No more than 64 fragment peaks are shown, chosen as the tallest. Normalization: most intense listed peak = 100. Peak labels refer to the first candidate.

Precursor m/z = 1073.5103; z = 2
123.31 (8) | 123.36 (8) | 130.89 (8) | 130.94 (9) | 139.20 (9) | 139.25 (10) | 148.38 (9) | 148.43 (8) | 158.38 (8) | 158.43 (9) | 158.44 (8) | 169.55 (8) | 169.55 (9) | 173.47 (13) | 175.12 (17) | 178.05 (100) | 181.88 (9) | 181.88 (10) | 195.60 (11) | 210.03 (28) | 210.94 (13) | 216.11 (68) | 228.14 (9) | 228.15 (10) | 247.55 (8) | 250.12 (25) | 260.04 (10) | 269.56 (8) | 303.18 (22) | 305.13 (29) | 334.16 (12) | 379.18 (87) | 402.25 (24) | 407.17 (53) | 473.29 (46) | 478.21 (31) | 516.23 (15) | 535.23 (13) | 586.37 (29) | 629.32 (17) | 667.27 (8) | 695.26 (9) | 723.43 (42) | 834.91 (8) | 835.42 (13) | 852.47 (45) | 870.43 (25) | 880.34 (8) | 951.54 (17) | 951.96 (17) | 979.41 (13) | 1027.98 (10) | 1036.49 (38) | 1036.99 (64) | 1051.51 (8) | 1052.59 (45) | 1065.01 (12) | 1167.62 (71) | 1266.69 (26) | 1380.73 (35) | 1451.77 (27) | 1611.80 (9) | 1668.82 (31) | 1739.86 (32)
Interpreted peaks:
  175.12 y1+ +R
  303.18 y2+ +Q
  402.25 y3+ +V
  473.29 y4+ +A
  586.37 y5+ +L
  723.43 y6+ +H
  852.47 y7+ +E
  951.54 y8+ +V
  1052.59 y9+ +T
  1167.62 y10+ +D
  1266.69 y11+ +V
  1380.73 y12+ +N
  1451.77 y13+ +A
  1611.80 y14+ +C[Carbamidomethyl]
  1668.82 y15+ +G
  834.91 y15++
  1739.86 y16+ +A
  870.43 y16++
  951.96 y17++ +Y
  407.17 b2+ +[Carbamidomethyl]-WY
  478.21 b3+ +A
  535.23 b4+ +G
  695.26 b5+ +C[Carbamidomethyl]
  880.34 b7+ +AN
  979.41 b8+ +V
  216.11 a1+
  379.18 a2+
  667.27 a5+
  1065.01 parent-NH3++
  835.42 y15++ 13C
Sequence: [Carbamidomethyl]-WYAGC[Carbamidomethyl]ANVDTVEHLAVQR (highly likely)
PTMs: carbamidomethylation on the N-terminus and carbamidomethylation on C5 | Calculated monoisotopic mass: 2145.0062 Da | Matched intensity: 61% | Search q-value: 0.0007 | From protein: Serine hydroxymethyltransferase (glyA, A0A2C9CE24) | Location: 60-77 | Stretches of unproven order: none

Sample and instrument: The biological source of the sample is Candidatus Kuenenia stuttgartensis. Recorded for this sample: run type: fraction series; strain: CSTR1; material: cell extract; extract: size exclusion fraction F18 (0.5 mL); fraction: F18. Digest: trypsin. Mass spectrometer: Orbitrap Fusion. Fragmentation method: HCD.